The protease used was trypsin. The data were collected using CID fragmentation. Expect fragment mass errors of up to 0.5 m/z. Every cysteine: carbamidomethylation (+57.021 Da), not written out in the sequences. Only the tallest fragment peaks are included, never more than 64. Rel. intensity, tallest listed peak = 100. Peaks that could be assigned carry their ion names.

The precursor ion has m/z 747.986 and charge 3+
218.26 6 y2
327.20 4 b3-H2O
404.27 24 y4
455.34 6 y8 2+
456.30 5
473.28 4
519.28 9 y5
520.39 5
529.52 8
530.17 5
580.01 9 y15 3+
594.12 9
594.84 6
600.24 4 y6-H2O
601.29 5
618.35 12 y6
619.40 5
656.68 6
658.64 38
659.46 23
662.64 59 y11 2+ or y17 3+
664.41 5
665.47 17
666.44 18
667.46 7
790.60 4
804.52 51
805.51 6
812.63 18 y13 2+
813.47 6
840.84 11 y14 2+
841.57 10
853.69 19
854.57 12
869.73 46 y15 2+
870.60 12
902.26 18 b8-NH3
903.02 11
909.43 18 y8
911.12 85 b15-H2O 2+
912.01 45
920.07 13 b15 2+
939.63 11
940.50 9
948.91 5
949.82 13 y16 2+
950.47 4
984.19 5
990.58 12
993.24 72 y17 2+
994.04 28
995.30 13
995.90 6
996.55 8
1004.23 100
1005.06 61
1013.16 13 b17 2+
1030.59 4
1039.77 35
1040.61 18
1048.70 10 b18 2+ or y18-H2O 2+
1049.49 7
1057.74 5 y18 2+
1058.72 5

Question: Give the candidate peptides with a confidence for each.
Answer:
#1 QESCGGHYREEYQVDGEAK [confident]

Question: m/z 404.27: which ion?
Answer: The ion observed at m/z 404.27 is y4. It represents the last 4 residues (GEAK), charge 1+.

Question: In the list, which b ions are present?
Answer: b15 and b17.

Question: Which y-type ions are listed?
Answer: y2, y4, y5, y6, y8, y13, y14, y15, y16, y17 and y18.

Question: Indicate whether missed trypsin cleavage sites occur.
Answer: Missed cleavages: 1; C-terminal to R9.